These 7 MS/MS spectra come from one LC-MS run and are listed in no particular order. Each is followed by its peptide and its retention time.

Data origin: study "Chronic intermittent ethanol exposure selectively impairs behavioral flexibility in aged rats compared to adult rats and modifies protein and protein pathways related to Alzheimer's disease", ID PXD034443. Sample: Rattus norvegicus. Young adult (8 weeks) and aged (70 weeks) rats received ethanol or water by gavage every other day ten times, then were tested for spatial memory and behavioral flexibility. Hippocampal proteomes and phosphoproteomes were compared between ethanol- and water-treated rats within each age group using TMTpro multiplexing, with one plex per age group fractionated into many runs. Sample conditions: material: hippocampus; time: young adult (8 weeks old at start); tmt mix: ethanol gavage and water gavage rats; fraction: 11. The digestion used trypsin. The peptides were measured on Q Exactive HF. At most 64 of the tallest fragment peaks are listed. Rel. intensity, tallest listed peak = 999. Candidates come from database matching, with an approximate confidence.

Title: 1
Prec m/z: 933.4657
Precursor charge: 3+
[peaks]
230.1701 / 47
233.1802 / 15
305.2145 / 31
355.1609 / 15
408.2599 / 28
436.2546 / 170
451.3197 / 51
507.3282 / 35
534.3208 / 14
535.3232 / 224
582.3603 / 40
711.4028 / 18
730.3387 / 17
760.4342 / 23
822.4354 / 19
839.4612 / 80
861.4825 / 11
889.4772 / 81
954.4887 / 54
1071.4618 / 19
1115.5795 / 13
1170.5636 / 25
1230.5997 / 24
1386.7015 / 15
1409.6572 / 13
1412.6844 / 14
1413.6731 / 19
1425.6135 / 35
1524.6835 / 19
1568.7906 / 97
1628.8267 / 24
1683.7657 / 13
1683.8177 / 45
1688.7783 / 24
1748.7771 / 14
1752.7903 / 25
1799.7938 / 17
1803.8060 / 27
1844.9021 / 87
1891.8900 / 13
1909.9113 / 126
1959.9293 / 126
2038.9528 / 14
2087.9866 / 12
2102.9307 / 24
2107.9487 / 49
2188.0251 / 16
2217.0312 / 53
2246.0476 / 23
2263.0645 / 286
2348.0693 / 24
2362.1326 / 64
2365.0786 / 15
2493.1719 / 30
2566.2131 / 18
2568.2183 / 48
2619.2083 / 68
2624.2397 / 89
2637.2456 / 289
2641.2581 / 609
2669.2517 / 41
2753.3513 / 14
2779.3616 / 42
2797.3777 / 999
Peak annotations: b2 535.32 | b1 436.25 | y13 1909.91 | b14 1959.93 | y10 1568.79 | b13 1844.90 | b5 889.48 | y4 839.46 | y5 954.49 | b16 2217.03 | y1 451.32 | y11 1683.82 | y2 582.36 | a2 507.33 | cleaved tag 305.21 | a1 408.26 | y7 1170.56 | b8 1230.60 | b17 2348.07 | b11 1628.83 | b4 760.43 | y16-H2O 2246.05 | y4-NH3 822.44 | y3 711.40 | b9 1386.70 | internal PQE 355.16 | y14 2038.95 | y9 1412.68 | b7 1115.58 | y13-H2O 1891.89 | b15 2087.99 | a5 861.48
Possible peptides:
  [+304.2071]-MVPQEPEDRLETDDQEMK[+304.2071] (confidence 0.99)
RT (min): 59.3

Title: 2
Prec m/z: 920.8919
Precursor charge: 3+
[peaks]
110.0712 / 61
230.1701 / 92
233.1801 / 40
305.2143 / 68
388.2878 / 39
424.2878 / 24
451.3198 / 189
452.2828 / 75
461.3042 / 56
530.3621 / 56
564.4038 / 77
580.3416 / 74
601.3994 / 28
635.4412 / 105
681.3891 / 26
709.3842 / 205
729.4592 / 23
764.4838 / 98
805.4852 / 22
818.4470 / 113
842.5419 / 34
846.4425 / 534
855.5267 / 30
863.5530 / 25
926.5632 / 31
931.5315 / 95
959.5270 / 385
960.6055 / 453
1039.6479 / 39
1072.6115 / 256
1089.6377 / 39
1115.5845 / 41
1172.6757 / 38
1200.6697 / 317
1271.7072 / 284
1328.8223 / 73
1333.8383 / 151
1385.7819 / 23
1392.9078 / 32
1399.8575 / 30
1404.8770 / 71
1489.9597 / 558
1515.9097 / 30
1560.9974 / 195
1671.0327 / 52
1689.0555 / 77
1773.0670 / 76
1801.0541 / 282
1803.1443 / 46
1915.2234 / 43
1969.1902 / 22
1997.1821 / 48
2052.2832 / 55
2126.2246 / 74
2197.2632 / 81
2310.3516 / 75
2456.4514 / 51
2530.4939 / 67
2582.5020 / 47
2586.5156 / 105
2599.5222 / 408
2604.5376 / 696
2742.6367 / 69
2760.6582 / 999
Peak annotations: prec 2760.66 | y8 1489.96 | b4 846.44 | y6 960.61 | b5 959.53 | b7 1200.67 | b8 1271.71 | b10 1801.05 | b6 1072.61 | b3 709.38 | y9 1561.00 | y1 451.32 | a4 818.45 | y3 635.44 | y4 764.48 | a5 931.53 | b14 2197.26 | y10 1689.06 | y2 564.40 | a10 1773.07 | b15 2310.35 | b1 452.28 | b2 580.34 | b13 2126.22 | cleaved tag 305.21 | immonium H 110.07 | internal PK[+304.2071] 530.36 | y13 2052.28 | y10-H2O 1671.03 | b12 1997.18 | y12 1915.22 | a7 1172.68 | y7 1392.91 | internal PK[+304.2071]PVEA 926.56 | internal PK[+304.2071]PVE 855.53 | internal APK[+304.2071] 601.40 | a3 681.39 | y5 863.55 | a1 424.29 | internal QAPK[+304.2071] 729.46 | a12 1969.19
Possible peptides:
  [+304.2071]-FQEHIIQAPK[+304.2071]PVEAIK[+304.2071] (confidence 0.99)
RT (min): 66.6

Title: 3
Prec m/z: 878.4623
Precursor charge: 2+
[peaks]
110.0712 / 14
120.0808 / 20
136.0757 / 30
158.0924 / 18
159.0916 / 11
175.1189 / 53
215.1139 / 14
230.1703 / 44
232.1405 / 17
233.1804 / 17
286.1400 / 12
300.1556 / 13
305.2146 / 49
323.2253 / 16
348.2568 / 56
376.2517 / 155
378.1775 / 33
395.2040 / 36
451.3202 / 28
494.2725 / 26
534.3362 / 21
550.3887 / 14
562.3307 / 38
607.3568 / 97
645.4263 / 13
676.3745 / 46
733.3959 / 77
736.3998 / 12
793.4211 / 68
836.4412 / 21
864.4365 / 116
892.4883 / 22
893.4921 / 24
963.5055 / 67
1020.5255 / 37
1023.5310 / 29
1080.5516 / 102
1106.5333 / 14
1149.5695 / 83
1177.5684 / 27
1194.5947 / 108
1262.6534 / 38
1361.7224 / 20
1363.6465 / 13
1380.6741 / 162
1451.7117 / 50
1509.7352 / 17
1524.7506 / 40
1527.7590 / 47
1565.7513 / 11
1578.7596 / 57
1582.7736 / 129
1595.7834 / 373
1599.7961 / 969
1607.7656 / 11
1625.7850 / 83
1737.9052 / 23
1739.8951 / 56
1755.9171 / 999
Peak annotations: prec 1755.92 | y12 1380.67 | b1 376.25 | b5 864.44 | y11 1194.59 | y10 1080.55 | y5 607.36 | b8 1149.57 | b4 733.40 | y7 793.42 | b6 963.51 | a1 348.26 | y1 175.12 | cleaved tag 305.21 | b3 676.37 | b2 562.33 | b9 1262.65 | b7 1020.53 | y3 395.20 | y3-NH3 378.18 | immonium Y 136.08 | y9 1023.53 | y11-NH3 1177.57 | y4 494.27 | y8 isotope 893.49 | y8 892.49 | a2 534.34 | a5 836.44 | b10 1361.72 | y1-NH3 158.09 | y2 232.14 | y2-NH3 215.11 | internal GEL 300.16 | y12-NH3 1363.65 | internal VGE 286.14 | y6 736.40 | immonium W 159.09
Possible peptides:
  [+304.2071]-AWNGMVGELVYGR (confidence 0.99)
RT (min): 87.0

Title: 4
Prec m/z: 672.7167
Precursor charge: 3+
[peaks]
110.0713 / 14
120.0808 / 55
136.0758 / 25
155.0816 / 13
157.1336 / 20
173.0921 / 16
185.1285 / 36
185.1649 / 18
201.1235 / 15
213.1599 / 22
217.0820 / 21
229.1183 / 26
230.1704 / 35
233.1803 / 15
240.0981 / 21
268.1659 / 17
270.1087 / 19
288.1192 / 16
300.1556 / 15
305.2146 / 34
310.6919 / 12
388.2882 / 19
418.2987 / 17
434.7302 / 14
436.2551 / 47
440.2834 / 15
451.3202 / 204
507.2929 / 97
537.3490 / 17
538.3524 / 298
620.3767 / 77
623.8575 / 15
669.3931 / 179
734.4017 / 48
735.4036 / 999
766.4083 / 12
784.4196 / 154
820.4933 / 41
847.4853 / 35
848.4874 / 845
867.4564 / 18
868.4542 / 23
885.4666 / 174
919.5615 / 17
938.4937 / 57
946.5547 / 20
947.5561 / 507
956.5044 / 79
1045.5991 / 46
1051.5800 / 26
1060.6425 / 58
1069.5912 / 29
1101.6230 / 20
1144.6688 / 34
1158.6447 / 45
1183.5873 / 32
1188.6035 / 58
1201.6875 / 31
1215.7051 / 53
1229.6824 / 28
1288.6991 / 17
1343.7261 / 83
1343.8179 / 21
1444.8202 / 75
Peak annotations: b4 735.40 | b5 848.49 | b6 947.56 | y2 538.35 | y1 451.32 | y3 669.39 | y5 885.47 | y4 784.42 | b2 507.29 | y6 956.50 | b3 620.38 | b7 1060.64 | y6-H2O 938.49 | b1 436.26 | a5 820.49 | internal AI 185.13 | cleaved tag 305.21 | y7 1069.59 | internal ID 229.12 | y7-H2O 1051.58 | internal IV 213.16 | internal TD 217.08 | internal AI-CO 157.13 | internal ATD-H2O 270.11 | y5-H2O 867.46 | internal IV-CO 185.16 | a6 919.56 | internal ATD 288.12 | internal AT 173.09 | internal AID 300.16 | internal ID-CO 201.12 | internal AT-H2O 155.08 | y4-H2O 766.41
Possible peptides:
  [+304.2071]-MAIDIVLATDMSK[+304.2071] (confidence 0.99)
RT (min): 96.4

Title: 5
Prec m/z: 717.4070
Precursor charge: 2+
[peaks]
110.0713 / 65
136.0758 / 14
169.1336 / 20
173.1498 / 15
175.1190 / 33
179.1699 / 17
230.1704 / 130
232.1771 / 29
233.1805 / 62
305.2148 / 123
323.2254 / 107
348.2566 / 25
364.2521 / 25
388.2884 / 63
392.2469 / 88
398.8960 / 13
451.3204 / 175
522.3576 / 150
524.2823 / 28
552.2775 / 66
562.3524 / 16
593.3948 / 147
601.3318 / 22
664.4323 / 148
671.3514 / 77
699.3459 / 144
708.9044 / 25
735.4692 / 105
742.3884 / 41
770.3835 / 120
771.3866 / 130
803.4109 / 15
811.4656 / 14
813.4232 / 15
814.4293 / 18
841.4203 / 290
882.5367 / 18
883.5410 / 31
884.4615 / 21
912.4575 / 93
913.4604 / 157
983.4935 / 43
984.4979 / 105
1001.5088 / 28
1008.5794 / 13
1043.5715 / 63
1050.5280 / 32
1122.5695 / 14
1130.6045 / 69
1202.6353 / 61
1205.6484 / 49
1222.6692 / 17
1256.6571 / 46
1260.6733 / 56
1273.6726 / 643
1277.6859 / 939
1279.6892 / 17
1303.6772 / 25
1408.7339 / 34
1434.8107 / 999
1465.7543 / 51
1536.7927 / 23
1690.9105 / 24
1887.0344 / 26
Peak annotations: b5 841.42 | y1 451.32 | y2 522.36 | y4 664.43 | y3 593.39 | b3 699.35 | cleaved tag 305.21 | b4 770.38 | y5 735.47 | b6 912.46 | b1 392.25 | a3 671.35 | b2 552.28 | b7 983.49 | a4 742.39 | a2 524.28 | a1 364.25 | a6 884.46 | y6 882.54 | a5 813.42
Possible peptides:
  [+304.2071]-SC[+57.0215]FAAAAK[+304.2071] (confidence 0.99)
RT (min): 48.3

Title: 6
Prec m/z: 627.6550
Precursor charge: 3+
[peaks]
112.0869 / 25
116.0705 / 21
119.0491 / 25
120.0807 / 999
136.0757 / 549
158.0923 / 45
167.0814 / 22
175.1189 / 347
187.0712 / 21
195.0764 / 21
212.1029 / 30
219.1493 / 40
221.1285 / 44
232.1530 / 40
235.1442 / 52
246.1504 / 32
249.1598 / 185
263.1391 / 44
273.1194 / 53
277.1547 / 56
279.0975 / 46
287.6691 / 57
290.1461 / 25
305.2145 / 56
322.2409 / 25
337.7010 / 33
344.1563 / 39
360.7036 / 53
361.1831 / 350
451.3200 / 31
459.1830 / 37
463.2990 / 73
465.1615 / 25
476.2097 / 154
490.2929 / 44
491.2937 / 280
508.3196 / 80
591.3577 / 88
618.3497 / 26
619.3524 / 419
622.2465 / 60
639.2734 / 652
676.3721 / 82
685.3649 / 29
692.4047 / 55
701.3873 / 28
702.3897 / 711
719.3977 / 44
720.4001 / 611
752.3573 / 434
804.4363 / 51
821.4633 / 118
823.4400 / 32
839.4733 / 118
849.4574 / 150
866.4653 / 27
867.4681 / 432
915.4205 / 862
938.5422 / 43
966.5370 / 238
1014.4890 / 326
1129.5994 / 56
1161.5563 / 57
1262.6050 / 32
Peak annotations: immonium F 120.08 | y7 915.42 | b3-H2O 702.39 | y5 639.27 | b3 720.40 | immonium Y 136.08 | y6 752.36 | b4 867.47 | b2 619.35 | y3 361.18 | y1 175.12 | y8 1014.49 | b1 491.29 | b5 966.54 | internal YI-CO 249.16 | y4 476.21 | b4-H2O 849.46 | a4 839.47 | a2 591.36 | a1 463.30 | y5-NH3 622.25 | y9 1161.56 | b6 1129.60 | internal YI 277.15 | cleaved tag 305.21 | a3 692.40 | y2-NH3 273.12 | internal VY-CO 235.14 | internal YD 279.10 | y1-NH3 158.09 | internal VY 263.14 | a5 938.54 | y3-NH3 344.16 | y4-NH3 459.18 | y10 1262.61 | immonium R-NH3 112.09 | y2 290.15 | internal YDAD 465.16 | internal DA 187.07
Possible peptides:
  [+304.2071]-WQTFVYIYDADR (confidence 0.99)
RT (min): 93.9

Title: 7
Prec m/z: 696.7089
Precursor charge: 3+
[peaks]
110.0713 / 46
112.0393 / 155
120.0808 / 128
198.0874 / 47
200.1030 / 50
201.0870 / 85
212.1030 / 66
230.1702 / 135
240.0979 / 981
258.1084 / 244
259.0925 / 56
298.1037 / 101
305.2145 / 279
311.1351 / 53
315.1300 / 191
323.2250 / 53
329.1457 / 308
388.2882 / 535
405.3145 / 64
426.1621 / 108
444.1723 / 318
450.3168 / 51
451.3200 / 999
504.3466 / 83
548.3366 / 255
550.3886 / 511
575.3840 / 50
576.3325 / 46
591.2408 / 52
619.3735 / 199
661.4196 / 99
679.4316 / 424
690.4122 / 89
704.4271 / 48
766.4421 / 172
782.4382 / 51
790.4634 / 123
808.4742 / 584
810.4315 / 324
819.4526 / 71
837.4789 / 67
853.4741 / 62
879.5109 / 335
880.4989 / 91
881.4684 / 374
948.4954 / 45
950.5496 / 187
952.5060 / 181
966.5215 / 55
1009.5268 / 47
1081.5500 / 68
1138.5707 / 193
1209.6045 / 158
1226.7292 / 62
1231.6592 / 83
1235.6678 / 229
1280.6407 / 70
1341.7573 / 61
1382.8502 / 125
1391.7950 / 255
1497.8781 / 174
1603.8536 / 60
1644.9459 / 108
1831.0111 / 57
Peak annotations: y1 451.32 | b2-H2O 240.10 | y4 808.47 | y2 550.39 | y3 679.43 | y5 879.51 | internal DFDK[+304.2071] 810.43 | b4 444.17 | b3 329.15 | cleaved tag 305.21 | internal DK[+304.2071] 548.34 | b2 258.11 | internal DK[+304.2071]A 619.37 | b7 1138.57 | internal QAD 315.13 | y6 950.55 | y8 1497.88 | internal FDK[+304.2071]A 766.44 | b8 1209.60 | immonium F 120.08 | y7 1382.85 | y4-H2O 790.46 | y9 1644.95 | b4-H2O 426.16 | y3-H2O 661.42 | internal DK[+304.2071]AA 690.41 | internal AE 201.09 | internal K[+304.2071]A 504.35 | b9 1280.64 | y11 1831.01 | internal EE 259.09 | b3-H2O 311.14 | b5 591.24 | internal QA 200.10 | internal K[+304.2071]AA 575.38 | internal K[+304.2071]AAE 704.43
Possible peptides:
  [+42.0106]-SQADFDK[+304.2071]AAEEVK[+304.2071] (confidence 0.99)
RT (min): 66.3